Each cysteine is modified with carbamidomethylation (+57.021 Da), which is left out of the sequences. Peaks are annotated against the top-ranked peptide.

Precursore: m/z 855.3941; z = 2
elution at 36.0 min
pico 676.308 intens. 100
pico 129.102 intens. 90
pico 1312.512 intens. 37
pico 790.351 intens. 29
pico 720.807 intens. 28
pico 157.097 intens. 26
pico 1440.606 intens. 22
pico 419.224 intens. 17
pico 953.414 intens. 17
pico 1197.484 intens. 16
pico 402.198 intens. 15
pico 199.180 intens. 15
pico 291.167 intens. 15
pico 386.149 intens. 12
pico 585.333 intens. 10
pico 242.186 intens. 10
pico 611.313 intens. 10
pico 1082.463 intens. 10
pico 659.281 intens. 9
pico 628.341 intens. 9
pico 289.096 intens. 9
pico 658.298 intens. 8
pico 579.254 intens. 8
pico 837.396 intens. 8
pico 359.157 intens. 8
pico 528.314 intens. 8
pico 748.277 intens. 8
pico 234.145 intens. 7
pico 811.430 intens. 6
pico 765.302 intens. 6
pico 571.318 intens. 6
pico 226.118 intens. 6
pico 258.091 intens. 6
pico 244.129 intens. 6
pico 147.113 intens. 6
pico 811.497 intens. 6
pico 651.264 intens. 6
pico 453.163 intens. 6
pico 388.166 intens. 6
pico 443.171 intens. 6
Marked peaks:
129.102  a(1)
147.113  y(1)
157.097  b(1)
234.145  y(2)
242.186  a(2)
244.129  int KD
258.091  int PC
289.096  int CQ
291.167  y(3)
359.157  int KDD
386.149  int PCQ
402.198  y(4)-NH3
419.224  y(4)
443.171  int PCQG
579.254  y(5)
658.298  y(6)-H2O
659.281  y(6)-NH3
676.308  y(6)
720.807  y(12)(2+)
790.351  y(7)
953.414  y(8)
1082.463  y(9)
1197.484  y(10)
1312.512  y(11)
1440.606  y(12)
Peptide call: (carb)-LIKDDEYNPCQGSK
ID confidence: 0.99
Mods: carbamylation on the N-terminus | Elemental formula: C71H112N20O27S | Calculated mass: 1708.7727 Da | Mass error: +0.6 ppm | Explained intensity: 82% | Bond coverage: 13 of 13 | Precursor neutral mass: 1708.774 Da | Stretches of unproven order: none

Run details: The sample originates from Homo sapiens. Conditions of this sample: clinical group: histologically normal; time: adult; material: monocytes; extract: basic reversed-phase peptide fractionation; method: basic reversed-phase fractionation, LTQ Orbitrap Elite; fraction: 23. Digestion: trypsin. Fragmentation = HCD.